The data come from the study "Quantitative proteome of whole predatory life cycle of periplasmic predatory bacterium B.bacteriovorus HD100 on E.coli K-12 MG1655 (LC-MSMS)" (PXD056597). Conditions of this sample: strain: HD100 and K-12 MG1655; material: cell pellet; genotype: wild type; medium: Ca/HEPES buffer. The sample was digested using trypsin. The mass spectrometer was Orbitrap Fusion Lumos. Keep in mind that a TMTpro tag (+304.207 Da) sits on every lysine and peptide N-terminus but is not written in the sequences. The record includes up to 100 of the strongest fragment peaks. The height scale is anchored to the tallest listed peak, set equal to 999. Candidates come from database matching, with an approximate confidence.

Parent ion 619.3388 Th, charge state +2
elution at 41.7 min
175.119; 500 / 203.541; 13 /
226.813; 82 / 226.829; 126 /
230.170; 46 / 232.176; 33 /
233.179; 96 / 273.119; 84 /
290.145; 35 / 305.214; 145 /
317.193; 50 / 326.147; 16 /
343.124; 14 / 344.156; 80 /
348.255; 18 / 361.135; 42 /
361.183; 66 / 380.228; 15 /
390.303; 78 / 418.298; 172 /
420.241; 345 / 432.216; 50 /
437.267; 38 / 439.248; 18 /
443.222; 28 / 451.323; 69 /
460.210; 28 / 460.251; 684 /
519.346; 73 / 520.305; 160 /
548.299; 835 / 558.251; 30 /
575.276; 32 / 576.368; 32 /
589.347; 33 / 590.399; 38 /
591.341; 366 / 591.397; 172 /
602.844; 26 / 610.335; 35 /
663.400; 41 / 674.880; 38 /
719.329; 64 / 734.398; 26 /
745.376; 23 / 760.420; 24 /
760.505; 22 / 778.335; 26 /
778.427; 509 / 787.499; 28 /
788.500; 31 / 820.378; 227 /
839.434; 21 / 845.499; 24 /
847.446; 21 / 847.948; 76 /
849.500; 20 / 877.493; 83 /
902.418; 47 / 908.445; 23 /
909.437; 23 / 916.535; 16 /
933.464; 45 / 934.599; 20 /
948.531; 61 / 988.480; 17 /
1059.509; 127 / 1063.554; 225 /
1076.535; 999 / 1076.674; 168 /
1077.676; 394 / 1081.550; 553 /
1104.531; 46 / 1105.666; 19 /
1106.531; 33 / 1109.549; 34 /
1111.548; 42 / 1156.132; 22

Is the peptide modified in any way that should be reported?
No, nothing to report.

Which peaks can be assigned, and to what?
mz,ion
175.119,y1+
290.145,y2+
361.183,y3+
460.251,y4+
575.276,y5+
719.329,y7+
820.378,y8+
418.298,b1+
519.346,b2+
576.368,b3+
663.400,b4+
778.427,b5+
877.493,b6+
948.531,b7+
1063.554,b8+
273.119,y2-NH3+
344.156,y3-NH3+
443.222,y4-NH3+
558.251,y5-NH3+
760.420,b5-H2O+
390.303,a1+
849.500,a6+
610.335,precursor-H2O++
361.135,int(TGSD)
305.214,tag ion

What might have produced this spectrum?
LTGSDVADR
Confidence: 99%
Other contenders: none in contention

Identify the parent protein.
D-ribose periplasmic binding protein (rbsB, Q6MLD7), residues 498 to 506.

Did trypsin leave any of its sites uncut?
No, none.